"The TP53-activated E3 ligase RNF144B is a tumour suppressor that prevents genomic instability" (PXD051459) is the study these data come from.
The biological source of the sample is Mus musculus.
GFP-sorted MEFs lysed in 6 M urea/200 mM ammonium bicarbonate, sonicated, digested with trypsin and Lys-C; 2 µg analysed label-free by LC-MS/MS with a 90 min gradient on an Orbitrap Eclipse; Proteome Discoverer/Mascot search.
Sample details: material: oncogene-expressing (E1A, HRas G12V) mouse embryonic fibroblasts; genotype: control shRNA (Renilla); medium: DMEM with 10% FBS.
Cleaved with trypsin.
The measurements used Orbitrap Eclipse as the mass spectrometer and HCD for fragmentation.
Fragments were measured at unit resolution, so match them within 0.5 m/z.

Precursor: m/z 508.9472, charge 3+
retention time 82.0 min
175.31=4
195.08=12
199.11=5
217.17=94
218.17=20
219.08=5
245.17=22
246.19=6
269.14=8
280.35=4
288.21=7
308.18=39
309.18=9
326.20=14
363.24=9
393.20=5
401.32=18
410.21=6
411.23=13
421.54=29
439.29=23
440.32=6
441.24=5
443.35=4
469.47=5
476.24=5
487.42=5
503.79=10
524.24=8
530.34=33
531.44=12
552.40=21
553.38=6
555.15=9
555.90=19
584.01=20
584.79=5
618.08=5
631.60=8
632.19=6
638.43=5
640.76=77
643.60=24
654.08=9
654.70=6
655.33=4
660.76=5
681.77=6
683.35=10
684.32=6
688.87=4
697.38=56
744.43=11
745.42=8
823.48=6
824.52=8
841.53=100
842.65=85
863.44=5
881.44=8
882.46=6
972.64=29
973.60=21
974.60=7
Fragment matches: none made
Possible identities: not identified
Measured neutral mass: 1523.820 Da